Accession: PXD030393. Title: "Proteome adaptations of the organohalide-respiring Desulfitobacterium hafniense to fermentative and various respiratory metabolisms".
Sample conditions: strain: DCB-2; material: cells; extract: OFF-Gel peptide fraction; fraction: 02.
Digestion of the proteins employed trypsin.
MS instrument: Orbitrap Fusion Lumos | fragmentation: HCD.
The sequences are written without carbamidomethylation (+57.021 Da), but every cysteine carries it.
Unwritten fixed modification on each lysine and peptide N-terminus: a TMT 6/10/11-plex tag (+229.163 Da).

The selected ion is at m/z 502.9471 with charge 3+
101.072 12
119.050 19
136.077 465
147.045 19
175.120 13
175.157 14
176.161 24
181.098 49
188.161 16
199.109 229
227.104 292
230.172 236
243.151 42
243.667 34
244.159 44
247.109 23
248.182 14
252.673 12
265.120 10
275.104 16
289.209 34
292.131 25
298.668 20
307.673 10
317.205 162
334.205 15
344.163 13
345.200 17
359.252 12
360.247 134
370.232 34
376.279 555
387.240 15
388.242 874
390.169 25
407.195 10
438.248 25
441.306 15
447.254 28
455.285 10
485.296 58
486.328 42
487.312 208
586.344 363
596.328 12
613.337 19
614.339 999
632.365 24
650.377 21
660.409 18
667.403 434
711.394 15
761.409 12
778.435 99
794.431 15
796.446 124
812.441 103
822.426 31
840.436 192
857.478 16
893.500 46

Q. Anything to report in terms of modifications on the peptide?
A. Nope.

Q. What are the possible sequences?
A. SAPEPEYQK, almost certain, 99%

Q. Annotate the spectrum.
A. {"101.072": "imm(Q)", "136.077": "imm(Y)", "199.109": "internal PE-CO", "227.104": "internal PE", "230.172": "cleaved tag", "244.159": "y2-NH3 2+", "252.673": "y2 2+", "289.209": "a1", "292.131": "internal YQ", "317.205": "b1", "334.205": "y3 2+", "359.252": "y1-NH3", "360.247": "a2", "370.232": "b2-H2O", "376.279": "y1", "388.242": "b2", "390.169": "internal PEY", "438.248": "y5-H2O 2+", "447.254": "y5 2+", "485.296": "b3", "486.328": "y2-H2O", "487.312": "y2-NH3", "586.344": "a4", "596.328": "b4-H2O", "614.339": "b4", "650.377": "y3-NH3", "667.403": "y3", "711.394": "b5", "778.435": "y4-H2O", "796.446": "y4", "812.441": "a6", "822.426": "b6-H2O", "840.436": "b6", "893.500": "y5"}

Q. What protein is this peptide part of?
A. Formate dehydrogenase (Dhaf_1509, B8FP36), residues 430 to 438.

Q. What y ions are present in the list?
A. y1, y2, y3, y4 and y5.

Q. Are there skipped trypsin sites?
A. It has none.

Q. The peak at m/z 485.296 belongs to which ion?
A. m/z 485.296 corresponds to b3, i.e. the first 3 residues (SAP), charge 1+.